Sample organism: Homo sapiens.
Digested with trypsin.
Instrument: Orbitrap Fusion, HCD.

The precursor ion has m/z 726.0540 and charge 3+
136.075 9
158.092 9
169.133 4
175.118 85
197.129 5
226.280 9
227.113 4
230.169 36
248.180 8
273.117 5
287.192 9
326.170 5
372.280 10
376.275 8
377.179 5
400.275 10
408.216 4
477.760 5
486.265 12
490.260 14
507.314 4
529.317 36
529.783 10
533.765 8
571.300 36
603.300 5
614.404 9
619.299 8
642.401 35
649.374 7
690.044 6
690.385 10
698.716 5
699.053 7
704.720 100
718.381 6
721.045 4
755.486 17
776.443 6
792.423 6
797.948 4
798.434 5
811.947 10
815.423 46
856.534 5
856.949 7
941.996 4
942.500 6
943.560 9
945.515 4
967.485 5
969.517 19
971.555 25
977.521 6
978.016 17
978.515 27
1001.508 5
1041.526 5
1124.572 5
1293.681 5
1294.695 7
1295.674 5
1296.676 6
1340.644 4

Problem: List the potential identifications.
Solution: [TMT6plex]-GIEILTDM[Oxidation]SRPVELSDR
Confidence: 0.99

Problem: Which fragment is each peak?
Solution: y1-NH3 = 158.09, int PV-CO = 169.13, y1 = 175.12, int PV = 197.13, tag ion = 230.17, y2-NH3 = 273.12, b1 = 287.19, int PVE = 326.17, a2 = 372.28, y3 = 377.18, b2 = 400.28, y7++ = 408.22, y8++ = 486.27, y4 = 490.26, b3 = 529.32, y9++ = 529.78, y10-CH4SO++ = 571.30, y10++ = 603.30, a4 = 614.40, y5 = 619.30, b4 = 642.40, p-CH4SO+++ = 704.72, y6 = 718.38, b5 = 755.49, y7 = 815.42, b6 = 856.53, a7 = 943.56, b7 = 971.56, b16++ = 1001.51, y9-NH3 = 1041.53

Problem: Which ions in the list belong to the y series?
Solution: y1, y3, y4, y5, y6, y7, y8, y9 and y10.

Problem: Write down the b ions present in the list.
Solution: b1, b2, b3, b4, b5, b6, b7 and b16.

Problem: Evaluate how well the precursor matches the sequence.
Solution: The theoretical m/z is 726.0542, which gives an error of -0.3 ppm.